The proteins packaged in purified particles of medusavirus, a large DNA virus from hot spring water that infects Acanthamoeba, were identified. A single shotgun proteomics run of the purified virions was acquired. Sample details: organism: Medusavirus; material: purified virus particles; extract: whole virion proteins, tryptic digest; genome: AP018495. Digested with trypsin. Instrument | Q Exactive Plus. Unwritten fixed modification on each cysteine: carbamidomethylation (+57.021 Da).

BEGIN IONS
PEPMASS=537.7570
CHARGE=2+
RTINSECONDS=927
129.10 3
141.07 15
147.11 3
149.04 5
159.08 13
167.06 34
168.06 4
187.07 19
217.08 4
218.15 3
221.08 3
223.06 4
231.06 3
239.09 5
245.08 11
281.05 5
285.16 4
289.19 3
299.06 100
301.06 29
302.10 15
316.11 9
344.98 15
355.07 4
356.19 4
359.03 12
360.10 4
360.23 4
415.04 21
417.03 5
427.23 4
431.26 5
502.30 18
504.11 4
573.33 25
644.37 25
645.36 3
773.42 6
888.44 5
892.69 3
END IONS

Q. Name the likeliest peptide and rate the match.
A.
1. ADDEAAAAAAAK (confidence 99%)

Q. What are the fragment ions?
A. 147.11 -> y1+, 218.15 -> y2+, 289.19 -> y3+, 360.23 -> y4+, 431.26 -> y5+, 502.30 -> y6+, 573.33 -> y7+, 644.37 -> y8+, 773.42 -> y9+, 888.44 -> y10+, 187.07 -> b2+, 302.10 -> b3+, 129.10 -> y1-H2O+, 159.08 -> a2+, 285.16 -> AAAA internal, 316.11 -> DEA internal, 360.10 -> DDE internal

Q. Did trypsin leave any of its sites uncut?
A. Zero missed sites.

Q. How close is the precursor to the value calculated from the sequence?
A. m/z (calc) = 537.7567; error = +0.5 ppm.